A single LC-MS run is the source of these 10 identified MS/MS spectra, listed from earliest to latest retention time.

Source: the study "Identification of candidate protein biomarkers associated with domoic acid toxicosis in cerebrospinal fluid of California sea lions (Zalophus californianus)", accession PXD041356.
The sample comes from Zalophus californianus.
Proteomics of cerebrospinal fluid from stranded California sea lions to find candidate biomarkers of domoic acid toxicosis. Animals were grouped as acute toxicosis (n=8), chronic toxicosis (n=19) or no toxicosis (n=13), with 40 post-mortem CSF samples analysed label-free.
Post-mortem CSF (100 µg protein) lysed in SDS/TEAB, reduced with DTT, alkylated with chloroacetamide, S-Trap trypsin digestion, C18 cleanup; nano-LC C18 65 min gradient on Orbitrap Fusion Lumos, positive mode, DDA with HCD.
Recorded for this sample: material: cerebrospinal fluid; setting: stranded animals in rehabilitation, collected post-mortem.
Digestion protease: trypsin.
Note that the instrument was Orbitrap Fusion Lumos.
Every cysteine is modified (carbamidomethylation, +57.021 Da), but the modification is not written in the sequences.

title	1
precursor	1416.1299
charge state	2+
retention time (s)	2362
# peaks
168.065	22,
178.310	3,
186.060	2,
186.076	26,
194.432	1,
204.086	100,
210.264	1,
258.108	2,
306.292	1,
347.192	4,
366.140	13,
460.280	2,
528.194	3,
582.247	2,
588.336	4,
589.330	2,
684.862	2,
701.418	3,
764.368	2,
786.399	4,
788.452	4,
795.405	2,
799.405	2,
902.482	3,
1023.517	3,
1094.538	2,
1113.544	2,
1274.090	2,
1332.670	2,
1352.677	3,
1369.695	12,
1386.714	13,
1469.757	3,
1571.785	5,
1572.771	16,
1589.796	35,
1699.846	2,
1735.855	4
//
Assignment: QELN[Glycan:HexNAc4Hex3Fuc1]NSLQIAEK (90%)
Monoisotopic mass: 2830.2489 Da
Mass error: -1.3 ppm
Protein: Clusterin (CLU, A0A6J2DAG9)
Precursor neutral mass: 2830.245 Da
Explained peaks: 168.065 (ox HexNAc-2H2O), 186.076 (ox HexNAc-H2O), 204.086 (ox HexNAc), 258.108 (b2), 347.192 (y3), 366.140 (ox HexHexNAc), 460.280 (y4), 528.194 (ox Hex2HexNAc), 582.247 (b5-NH3), 588.336 (y5), 701.418 (y6), 788.452 (y7), 795.405 (Y1++), 799.405 (b7), 1023.517 (b9-NH3), 1094.538 (b10-NH3), 1386.714 (Y0), 1589.796 (Y1), 1735.855 (Y1+Fuc)

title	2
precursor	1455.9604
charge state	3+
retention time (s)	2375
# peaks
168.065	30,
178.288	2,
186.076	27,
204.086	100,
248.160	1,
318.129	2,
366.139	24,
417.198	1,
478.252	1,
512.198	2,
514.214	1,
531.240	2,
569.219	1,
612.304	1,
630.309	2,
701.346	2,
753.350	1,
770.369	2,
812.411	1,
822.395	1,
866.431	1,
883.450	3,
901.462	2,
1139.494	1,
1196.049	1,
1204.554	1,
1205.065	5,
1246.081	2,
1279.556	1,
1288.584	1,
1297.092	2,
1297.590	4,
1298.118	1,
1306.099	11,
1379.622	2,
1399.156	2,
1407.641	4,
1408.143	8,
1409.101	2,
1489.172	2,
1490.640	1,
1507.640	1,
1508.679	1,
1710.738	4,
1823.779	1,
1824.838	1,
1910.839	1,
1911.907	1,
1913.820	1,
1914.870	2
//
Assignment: TSEVNVASLPSSYHNETNTETK plus an N-glycan near 1956 Da; its composition is open, taking the precursor as the M+2 isotope peak (90%)
Precursor neutral mass: 4364.859 Da
Explained peaks: 168.065 (ox HexNAc-2H2O), 186.076 (ox HexNAc-H2O), 204.086 (ox HexNAc), 248.160 (y2), 318.129 (b3), 366.139 (ox HexHexNAc), 417.198 (b4), 478.252 (y4), 512.198 (ox HexHexNAcFuc), 514.214 (b5-NH3), 531.240 (b5), 612.304 (b6-H2O), 630.309 (b6), 701.346 (b7), 770.369 (b8-H2O), 883.450 (b9-H2O), 901.462 (b9), 1204.554 (Y0++), 1306.099 (Y1++), 1407.641 (Y2++), 1408.143 (Y2++ isotope), 1490.640 (y13-NH3)

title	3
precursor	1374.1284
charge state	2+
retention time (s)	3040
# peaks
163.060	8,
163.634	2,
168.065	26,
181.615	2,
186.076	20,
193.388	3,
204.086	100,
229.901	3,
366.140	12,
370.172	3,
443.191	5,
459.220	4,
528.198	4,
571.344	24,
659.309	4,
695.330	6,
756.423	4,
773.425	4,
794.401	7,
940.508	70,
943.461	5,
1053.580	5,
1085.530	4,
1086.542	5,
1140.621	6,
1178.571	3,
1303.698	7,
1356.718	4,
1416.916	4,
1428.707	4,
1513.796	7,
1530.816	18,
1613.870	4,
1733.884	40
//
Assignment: LN[Glycan:HexNAc2Hex5]YSLPSGQPVEVK (90%)
Monoisotopic mass: 2746.2318 Da
Mass error: +3.8 ppm
Protein: Tenascin (TNC, A0A6P9EX31)
Precursor neutral mass: 2746.242 Da
Explained peaks: 168.065 (ox HexNAc-2H2O), 186.076 (ox HexNAc-H2O), 204.086 (ox HexNAc), 366.140 (ox HexHexNAc), 370.172 (int PSGQ), 571.344 (y5), 756.423 (y7), 940.508 (y9), 1140.621 (y11), 1303.698 (y12), 1530.816 (Y0), 1733.884 (Y1)

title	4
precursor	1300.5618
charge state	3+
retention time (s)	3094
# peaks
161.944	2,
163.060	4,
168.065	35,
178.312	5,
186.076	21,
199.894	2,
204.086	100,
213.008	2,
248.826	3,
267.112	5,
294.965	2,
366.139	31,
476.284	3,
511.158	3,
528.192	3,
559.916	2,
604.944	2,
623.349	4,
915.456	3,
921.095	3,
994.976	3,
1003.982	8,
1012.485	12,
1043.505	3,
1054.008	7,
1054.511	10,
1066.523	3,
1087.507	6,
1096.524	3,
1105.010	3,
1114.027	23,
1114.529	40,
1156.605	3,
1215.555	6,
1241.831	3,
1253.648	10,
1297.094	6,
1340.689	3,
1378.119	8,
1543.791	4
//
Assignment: HENTTTSPIQYEFSLTR carrying about 1874 Da of N-glycan of unsettled composition, taking the precursor as the M+2 isotope peak (90%)
Precursor neutral mass: 3898.664 Da
Explained peaks: 168.065 (ox HexNAc-2H2O), 186.076 (ox HexNAc-H2O), 204.086 (ox HexNAc), 267.112 (b2), 366.139 (ox HexHexNAc), 476.284 (y4), 528.192 (ox Hex2HexNAc), 623.349 (y5), 915.456 (y7), 1012.485 (Y0++), 1043.505 (y8), 1114.027 (Y1++), 1114.529 (Y1++ isotope), 1156.605 (y9), 1215.555 (Y2++), 1253.648 (y10), 1340.689 (y11)

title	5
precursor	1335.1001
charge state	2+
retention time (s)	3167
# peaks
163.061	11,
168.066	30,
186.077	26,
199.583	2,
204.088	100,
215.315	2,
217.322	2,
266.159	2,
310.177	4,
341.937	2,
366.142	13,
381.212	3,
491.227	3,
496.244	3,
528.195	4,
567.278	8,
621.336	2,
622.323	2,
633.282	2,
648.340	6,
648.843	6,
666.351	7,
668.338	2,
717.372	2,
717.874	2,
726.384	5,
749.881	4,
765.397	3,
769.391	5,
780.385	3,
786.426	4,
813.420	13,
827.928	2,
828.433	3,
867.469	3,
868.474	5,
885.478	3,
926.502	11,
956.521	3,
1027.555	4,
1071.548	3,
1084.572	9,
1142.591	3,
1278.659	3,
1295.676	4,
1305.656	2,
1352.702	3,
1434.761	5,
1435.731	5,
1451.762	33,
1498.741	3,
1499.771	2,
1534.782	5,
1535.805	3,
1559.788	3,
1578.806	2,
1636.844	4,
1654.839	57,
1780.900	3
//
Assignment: VGPN[Glycan:HexNAc2Hex5]GTLFVADAYK selected as M+1 (90%)
Monoisotopic mass: 2667.1685 Da
Protein: Adipocyte plasma membrane-associated protein (LOC113937391, A0A6J2F7T1)
Precursor neutral mass: 2668.186 Da (M+1 peak)
Explained peaks: 168.066 (ox HexNAc-2H2O), 186.077 (ox HexNAc-H2O), 204.088 (ox HexNAc), 310.177 (y2), 366.142 (ox HexHexNAc), 381.212 (y3), 496.244 (y4), 528.195 (ox Hex2HexNAc), 567.278 (y5), 621.336 (b7-H2O), 622.323 (b7-NH3), 648.340 (y12++), 648.843 (y12++ isotope), 666.351 (y6), 668.338 (y13-NH3++), 726.384 (Y0++), 769.391 (b8-NH3), 786.426 (b8), 813.420 (y7), 827.928 (Y1++), 828.433 (Y1++ isotope), 867.469 (b9-H2O), 868.474 (b9-H2O isotope), 885.478 (b9), 926.502 (y8), 956.521 (b10), 1027.555 (y9), 1071.548 (b11), 1084.572 (y10), 1142.591 (b12), 1278.659 (y12-NH3), 1295.676 (y12), 1305.656 (b13), 1352.702 (y13), 1451.762 (Y0), 1654.839 (Y1)

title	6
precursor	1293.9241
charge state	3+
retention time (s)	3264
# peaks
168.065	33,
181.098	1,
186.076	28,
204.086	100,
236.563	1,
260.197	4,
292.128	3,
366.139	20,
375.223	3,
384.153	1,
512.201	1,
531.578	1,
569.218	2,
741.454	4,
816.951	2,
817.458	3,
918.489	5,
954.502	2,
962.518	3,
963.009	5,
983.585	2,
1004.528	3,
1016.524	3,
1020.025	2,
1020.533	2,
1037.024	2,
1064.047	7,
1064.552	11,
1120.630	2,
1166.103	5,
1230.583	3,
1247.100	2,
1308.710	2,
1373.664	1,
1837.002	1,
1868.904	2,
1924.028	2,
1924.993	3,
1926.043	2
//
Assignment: YQPINSTHELGPLVDLK plus an N-glycan near 1956 Da; its composition is open (90%)
Precursor neutral mass: 3878.750 Da
Explained peaks: 168.065 (ox HexNAc-2H2O), 186.076 (ox HexNAc-H2O), 204.086 (ox HexNAc), 260.197 (y2), 292.128 (b2), 366.139 (ox HexHexNAc), 375.223 (y3), 512.201 (ox HexHexNAcFuc), 741.454 (y7), 816.951 (y15++), 817.458 (y15++ isotope), 962.518 (Y0++), 983.585 (y9), 1064.047 (Y1++), 1064.552 (Y1++ isotope), 1120.630 (y10), 1308.710 (y12), 1924.028 (Y0)

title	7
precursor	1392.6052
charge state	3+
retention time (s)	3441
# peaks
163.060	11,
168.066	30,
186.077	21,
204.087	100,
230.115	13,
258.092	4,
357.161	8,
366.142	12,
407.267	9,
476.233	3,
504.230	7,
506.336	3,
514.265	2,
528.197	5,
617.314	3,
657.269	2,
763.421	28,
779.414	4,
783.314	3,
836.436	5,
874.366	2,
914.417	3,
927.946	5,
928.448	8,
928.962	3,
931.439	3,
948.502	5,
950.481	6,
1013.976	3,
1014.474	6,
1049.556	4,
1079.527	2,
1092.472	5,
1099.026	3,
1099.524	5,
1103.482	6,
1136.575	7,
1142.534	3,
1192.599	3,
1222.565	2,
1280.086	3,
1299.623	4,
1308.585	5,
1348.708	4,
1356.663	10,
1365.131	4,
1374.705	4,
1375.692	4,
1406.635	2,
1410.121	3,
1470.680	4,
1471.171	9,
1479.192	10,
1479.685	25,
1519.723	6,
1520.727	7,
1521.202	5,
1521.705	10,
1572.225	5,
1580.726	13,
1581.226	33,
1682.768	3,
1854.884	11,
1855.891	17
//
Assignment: TQLGN[Glycan:HexNAc2Hex5]CSGIGDPTHYGYSTGQPCVFIK selected as M+2 (90%)
Monoisotopic mass: 4172.7712 Da
Protein: Sodium/potassium-transporting ATPase subunit beta (ATP1B2, A0A6J2B285)
Precursor neutral mass: 4174.794 Da (M+2 peak)
Explained peaks: 168.066 (ox HexNAc-2H2O), 186.077 (ox HexNAc-H2O), 204.087 (ox HexNAc), 230.115 (b2), 258.092 (int PC), 357.161 (int PCV), 366.142 (ox HexHexNAc), 407.267 (y3), 504.230 (int PCVF), 506.336 (y4), 514.265 (b5), 528.197 (ox Hex2HexNAc), 617.314 (int PCVFI), 657.269 (b6-NH3), 763.421 (y6), 914.417 (b9-NH3), 927.946 (y16++), 928.448 (y16++ isotope), 931.439 (b9), 948.502 (y8), 1013.976 (y18++), 1014.474 (y18++ isotope), 1049.556 (y9), 1099.026 (y20++), 1099.524 (y20++ isotope), 1103.482 (b11), 1136.575 (y10), 1142.534 (y21++), 1222.565 (y22++), 1299.623 (y11), 1356.663 (y12), 1479.192 (Y0++), 1479.685 (Y0++ isotope), 1519.723 (y13), 1520.727 (y13 isotope), 1580.726 (Y1++), 1581.226 (Y1++ isotope), 1854.884 (y16), 1855.891 (y16 isotope)

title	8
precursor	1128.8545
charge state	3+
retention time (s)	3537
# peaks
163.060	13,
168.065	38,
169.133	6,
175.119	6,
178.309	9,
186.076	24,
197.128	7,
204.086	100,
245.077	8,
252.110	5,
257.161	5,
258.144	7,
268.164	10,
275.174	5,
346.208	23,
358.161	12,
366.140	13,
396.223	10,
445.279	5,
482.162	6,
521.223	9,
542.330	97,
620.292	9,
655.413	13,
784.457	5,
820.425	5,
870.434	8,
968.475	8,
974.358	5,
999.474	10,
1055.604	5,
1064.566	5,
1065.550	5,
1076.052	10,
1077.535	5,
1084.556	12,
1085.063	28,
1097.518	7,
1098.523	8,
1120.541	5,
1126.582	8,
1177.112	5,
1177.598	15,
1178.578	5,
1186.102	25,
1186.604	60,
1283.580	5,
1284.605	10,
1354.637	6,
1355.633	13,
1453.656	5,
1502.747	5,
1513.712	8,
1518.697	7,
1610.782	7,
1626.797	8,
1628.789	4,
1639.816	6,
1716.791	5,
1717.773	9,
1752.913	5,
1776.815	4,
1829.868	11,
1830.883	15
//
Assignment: EDIYVLHEN[Glycan:HexNAc2Hex5]GTLEIPVAQK (90%)
Monoisotopic mass: 3383.5390 Da
Mass error: +0.8 ppm
Protein: Neuronal cell adhesion molecule (NRCAM, A0A6J2BBU1)
Precursor neutral mass: 3383.542 Da
Explained peaks: 168.065 (ox HexNAc-2H2O), 169.133 (int PV-CO), 186.076 (ox HexNAc-H2O), 197.128 (int PV), 204.086 (ox HexNAc), 245.077 (b2), 257.161 (y2-H2O), 258.144 (y2-NH3), 268.164 (int PVA), 275.174 (y2), 346.208 (y3), 358.161 (b3), 366.140 (ox HexHexNAc), 396.223 (int PVAQ), 445.279 (y4), 521.223 (b4), 542.330 (y5), 620.292 (b5), 655.413 (y6), 784.457 (y7), 870.434 (b7), 999.474 (b8), 1055.604 (y10), 1084.556 (Y0++), 1085.063 (Y0++ isotope), 1186.102 (Y1++), 1186.604 (Y1++ isotope), 1513.712 (b13), 1626.797 (b14)

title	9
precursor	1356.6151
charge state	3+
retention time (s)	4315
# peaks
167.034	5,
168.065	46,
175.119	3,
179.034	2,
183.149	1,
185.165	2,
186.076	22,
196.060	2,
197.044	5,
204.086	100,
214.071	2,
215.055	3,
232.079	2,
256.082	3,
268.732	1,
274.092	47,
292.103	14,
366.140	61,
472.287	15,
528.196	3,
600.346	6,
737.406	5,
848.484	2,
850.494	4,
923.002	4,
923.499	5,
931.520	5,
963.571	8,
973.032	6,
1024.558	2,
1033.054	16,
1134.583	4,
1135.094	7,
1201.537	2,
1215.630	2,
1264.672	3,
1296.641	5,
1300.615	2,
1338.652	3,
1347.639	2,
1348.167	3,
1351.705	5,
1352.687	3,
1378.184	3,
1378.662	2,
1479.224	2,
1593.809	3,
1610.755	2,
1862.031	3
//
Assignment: VLAN[Glycan:HexNAc4Hex5NeuAc2]LSWDILHQPSLR selected as M+1 (90%)
Monoisotopic mass: 4065.7935 Da
Protein: Alpha-2-antiplasmin isoform X1 (SERPINF2, A0A6J2B382)
Precursor neutral mass: 4066.823 Da (M+1 peak)
Explained peaks: 168.065 (ox HexNAc-2H2O), 175.119 (y1), 185.165 (a2), 186.076 (ox HexNAc-H2O), 204.086 (ox HexNAc), 274.092 (ox NeuAc-H2O), 292.103 (ox NeuAc), 366.140 (ox HexHexNAc), 472.287 (y4), 528.196 (ox Hex2HexNAc), 600.346 (y5), 737.406 (y6), 850.494 (y7), 931.520 (Y0++), 963.571 (y8), 1033.054 (Y1++), 1215.630 (Y3++), 1264.672 (y10), 1296.641 (Y4++), 1351.705 (y11), 1862.031 (Y0)

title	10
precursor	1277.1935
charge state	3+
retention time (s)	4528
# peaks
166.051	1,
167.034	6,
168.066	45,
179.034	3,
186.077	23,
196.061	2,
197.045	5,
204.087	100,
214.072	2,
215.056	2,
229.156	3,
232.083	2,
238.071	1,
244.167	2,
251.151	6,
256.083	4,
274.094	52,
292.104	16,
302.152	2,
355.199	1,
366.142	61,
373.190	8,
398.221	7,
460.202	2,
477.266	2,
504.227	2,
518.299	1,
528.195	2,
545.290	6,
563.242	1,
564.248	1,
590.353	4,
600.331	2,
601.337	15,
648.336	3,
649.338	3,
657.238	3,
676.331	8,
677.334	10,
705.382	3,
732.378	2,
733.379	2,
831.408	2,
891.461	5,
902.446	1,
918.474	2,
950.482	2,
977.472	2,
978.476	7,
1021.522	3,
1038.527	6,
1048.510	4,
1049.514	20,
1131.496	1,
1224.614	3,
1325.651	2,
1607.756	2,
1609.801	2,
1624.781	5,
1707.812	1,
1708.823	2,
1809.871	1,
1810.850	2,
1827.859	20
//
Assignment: GN[Glycan:HexNAc4Hex5NeuAc2]QTWFWDLATGTK (90%)
Monoisotopic mass: 3828.5406 Da
Mass error: +4.7 ppm
Protein: Hemopexin (HPX, A0A6J2C3G1)
Precursor neutral mass: 3828.559 Da
Explained peaks: 168.066 (ox HexNAc-2H2O), 186.077 (ox HexNAc-H2O), 204.087 (ox HexNAc), 274.094 (ox NeuAc-H2O), 292.104 (ox NeuAc), 366.142 (ox HexHexNAc), 477.266 (y5), 528.195 (ox Hex2HexNAc), 590.353 (y6), 657.238 (ox HexHexNAcNeuAc), 705.382 (y7), 891.461 (y8), 1038.527 (y9), 1131.496 (b9-NH3), 1224.614 (y10), 1325.651 (y11), 1624.781 (Y0), 1827.859 (Y1)